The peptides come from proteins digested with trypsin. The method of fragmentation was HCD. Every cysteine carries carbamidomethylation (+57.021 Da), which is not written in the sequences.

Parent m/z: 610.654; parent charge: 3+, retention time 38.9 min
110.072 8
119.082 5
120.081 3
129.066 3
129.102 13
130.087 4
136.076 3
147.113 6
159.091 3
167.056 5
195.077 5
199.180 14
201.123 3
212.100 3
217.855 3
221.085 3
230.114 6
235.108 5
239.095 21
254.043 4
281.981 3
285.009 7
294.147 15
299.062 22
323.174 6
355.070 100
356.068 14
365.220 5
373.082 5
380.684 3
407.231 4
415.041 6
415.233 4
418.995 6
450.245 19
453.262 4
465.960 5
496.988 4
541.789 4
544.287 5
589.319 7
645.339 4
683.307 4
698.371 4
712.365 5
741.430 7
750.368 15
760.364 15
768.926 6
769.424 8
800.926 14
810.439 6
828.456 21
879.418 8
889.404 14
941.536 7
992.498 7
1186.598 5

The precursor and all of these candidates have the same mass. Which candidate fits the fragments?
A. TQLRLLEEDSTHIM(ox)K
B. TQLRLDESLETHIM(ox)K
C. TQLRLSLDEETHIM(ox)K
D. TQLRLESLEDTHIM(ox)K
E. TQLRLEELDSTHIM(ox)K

Choose D, TQLRLESLEDTHIM(ox)K. Matched b and y fragment ions: 9 for A, 9 for B, 9 for C, 15 for D and 10 for E.

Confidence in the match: almost certain
Assignments:
  110.072 immonium H
  129.102 y1-18
  130.087 y1-17
  147.113 y1
  212.100 b2-18
  230.114 b2
  294.147 y2
  323.174 y5^2
  380.684 y6^2
  407.231 y3
  544.287 y4
  589.319 p-64^3
  645.339 y5
  712.365 b12^2
  741.430 b6
  760.364 y6
  768.926 y13-64^2
  769.424 y13-64^2 iso1
  800.926 y13^2
  810.439 b7-18
  828.456 b7
  889.404 y7
  941.536 b8